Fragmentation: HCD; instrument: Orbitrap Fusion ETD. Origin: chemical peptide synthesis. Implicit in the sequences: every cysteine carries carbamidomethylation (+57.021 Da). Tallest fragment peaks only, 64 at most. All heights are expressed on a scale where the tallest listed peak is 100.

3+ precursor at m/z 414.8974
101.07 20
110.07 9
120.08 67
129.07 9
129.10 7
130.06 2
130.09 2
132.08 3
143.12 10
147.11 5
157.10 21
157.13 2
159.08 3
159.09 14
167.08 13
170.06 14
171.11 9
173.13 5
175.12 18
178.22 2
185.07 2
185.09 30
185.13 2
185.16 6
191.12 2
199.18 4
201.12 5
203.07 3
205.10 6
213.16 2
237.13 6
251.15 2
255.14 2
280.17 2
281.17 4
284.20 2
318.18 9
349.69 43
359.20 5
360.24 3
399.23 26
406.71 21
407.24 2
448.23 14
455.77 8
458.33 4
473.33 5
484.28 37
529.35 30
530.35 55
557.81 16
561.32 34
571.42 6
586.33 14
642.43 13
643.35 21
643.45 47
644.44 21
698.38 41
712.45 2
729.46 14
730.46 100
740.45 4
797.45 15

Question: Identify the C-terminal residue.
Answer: Arginine, i.e. R.

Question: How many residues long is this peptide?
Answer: A total of 11 residues.

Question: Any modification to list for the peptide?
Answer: Modifications to report: none.

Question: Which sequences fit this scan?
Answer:
1) GAFGIVHLCLR	almost certain, 99%

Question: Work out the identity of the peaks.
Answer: imm(F) (120.08) | y5²⁺ (349.69) | y5 (698.38) | y8²⁺ (484.28) | y4 (561.32) | y6²⁺ (399.23) | a2 (101.07) | y1 (175.12) | y9²⁺ (557.81) | y6 (797.45) | y3 (448.23) | b2 (129.07) | imm(H) (110.07) | internal FGI (318.18) | y7²⁺ (455.77) | internal GIVH (407.24)

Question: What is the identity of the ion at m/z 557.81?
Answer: The peak at m/z 557.81 is y9²⁺: the last 9 residues (FGIVHLCLR), charge 2+.